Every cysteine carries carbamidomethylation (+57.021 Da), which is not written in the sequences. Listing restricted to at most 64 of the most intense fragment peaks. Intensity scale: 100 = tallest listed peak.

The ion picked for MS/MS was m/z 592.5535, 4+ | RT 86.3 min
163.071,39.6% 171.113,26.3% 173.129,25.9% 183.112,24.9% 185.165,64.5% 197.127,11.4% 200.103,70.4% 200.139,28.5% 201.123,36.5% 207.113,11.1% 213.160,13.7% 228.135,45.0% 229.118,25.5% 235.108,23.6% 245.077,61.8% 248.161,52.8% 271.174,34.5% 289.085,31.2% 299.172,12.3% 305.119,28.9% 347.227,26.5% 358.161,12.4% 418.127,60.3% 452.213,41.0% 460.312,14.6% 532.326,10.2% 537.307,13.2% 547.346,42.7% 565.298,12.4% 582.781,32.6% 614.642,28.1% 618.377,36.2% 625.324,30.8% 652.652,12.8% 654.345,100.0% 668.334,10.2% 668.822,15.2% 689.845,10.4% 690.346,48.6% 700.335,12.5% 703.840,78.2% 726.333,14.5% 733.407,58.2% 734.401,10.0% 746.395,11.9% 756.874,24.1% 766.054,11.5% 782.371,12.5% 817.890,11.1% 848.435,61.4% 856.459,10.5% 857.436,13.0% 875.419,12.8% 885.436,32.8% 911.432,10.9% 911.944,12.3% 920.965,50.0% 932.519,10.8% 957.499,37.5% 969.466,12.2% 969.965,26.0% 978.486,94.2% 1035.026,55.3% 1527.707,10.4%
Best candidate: AGAVLDAGSIIASLELDDASLVTK, carrying a calcium ion in place of two protons (+37.947 Da) at an undetermined site, probable, 90%
Source protein: Acetyl-CoA carboxylase (PSYICH_LOCUS350, A0A9P0CJ11); Location: 877-900; Observed mass: 2366.185 Da
Assigned peaks: y2 248.161; y3 347.227; y4 460.312; y5 547.346; y6 618.377; y7 733.407; y8 848.435; y13 2+ 700.335; y14 2+ 756.874; y17 2+ 885.436; y18 2+ 920.965; y19 2+ 978.486; y20 2+ 1035.026; b3 200.103; b4 299.172; y19-H2O 2+ 969.466; y19-NH3 2+ 969.965; a4 271.174; int(GAV) 228.135

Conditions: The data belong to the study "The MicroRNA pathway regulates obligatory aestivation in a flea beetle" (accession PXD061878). Biological source: Psylliodes chrysocephalus. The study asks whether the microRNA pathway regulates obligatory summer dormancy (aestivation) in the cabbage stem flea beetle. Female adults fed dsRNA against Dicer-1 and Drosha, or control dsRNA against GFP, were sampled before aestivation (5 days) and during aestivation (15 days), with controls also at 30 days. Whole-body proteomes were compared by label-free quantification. Sample details: material: whole body, adult females (pool of 4). The protease here was trypsin. The fragmentation method was HCD, and the measurements were made on Q Exactive.